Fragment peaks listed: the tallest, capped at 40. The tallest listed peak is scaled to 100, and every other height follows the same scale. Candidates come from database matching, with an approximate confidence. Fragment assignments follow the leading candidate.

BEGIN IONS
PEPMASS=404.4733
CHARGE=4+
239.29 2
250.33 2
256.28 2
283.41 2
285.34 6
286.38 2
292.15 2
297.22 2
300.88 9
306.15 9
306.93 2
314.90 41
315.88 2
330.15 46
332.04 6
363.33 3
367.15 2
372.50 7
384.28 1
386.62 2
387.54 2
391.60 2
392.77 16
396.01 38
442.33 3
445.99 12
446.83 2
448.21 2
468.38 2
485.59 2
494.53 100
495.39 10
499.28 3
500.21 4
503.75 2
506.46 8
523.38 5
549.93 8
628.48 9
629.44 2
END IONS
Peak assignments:
494.53 y8^2 or b8^2
330.15 y8^3
314.90 b5^2 or y5^2
445.99 y7^2
628.48 y5 or b5
372.50 y6^2
499.28 b4
256.28 b2
Candidate: VRENEPFDIALRR
Reliability: firm, 99%
Modifications: none; Molecular formula: C70H115N23O21; Calculated mass: 1613.8638 Da; Precursor error: +0.2 ppm; Intensity explained: 58%; Bonds covered: 5 of 12; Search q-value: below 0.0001; Precursor neutral mass: 1613.864 Da; Order not shown by the fragments: V1-R2, E3-N4, D8-R13

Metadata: Enzyme used for proteolysis: trypsin. Fragment m/z values are accurate only to about 0.5.